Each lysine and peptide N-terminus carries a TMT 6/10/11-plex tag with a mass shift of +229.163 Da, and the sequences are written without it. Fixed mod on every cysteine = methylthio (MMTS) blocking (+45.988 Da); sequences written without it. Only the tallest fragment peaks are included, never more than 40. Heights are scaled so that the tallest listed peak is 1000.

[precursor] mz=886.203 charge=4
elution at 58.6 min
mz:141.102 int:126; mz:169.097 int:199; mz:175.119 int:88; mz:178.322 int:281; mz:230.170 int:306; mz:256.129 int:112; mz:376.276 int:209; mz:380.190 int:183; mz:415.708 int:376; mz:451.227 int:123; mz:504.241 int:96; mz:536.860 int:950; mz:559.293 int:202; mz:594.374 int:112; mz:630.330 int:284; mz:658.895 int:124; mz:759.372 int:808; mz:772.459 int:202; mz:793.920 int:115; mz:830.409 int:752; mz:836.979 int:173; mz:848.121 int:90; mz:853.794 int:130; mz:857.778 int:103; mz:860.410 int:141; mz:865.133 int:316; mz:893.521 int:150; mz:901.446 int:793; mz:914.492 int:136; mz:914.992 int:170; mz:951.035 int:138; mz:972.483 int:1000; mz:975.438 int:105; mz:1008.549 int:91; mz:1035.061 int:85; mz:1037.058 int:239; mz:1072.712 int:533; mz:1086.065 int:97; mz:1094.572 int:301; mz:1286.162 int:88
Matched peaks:
ion	m/z
int(AP-28)	141.102
int(AP)	169.097
whole tag	230.170
int(PAS)	256.129
y1	376.276
y5(2+)	536.860
b3	559.293
y6(2+)	594.374
b4	630.330
y7(2+)	658.895
b5	759.372
y9(2+)	772.459
b6	830.409
y10(2+)	836.979
y11(2+)	893.521
b7	901.446
y12(2+)	951.035
b8	972.483
y13(2+)	1008.549
y14(2+)	1037.058
y5	1072.712
Peptide: EEAAEAAAPASQNGDDLENLEDPEKLK - strong
Modified residues: only the fixed ones; Formula: C142[13C]12H248N35[15N]3O56; Calculated mass: 3540.8040 Da; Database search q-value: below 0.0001; From protein: C->U-editing enzyme APOBEC-2 (Apobec2, Q9WV35); Observed mass: 3540.783 Da

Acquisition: The analysed material came from Mus musculus. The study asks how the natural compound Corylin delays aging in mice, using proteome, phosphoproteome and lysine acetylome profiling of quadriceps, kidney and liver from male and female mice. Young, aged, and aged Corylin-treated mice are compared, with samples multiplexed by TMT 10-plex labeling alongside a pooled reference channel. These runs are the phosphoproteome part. Sample details: strain: C57BL/6J; material: quadriceps muscle; extract: TiO2 phosphopeptide enrichment (acetyl-lysine flow-through); sex: male; mixed groups: young, aged, aged + Corylin, pooled reference. Proteolysis: trypsin. Instrument used: Orbitrap Fusion Lumos.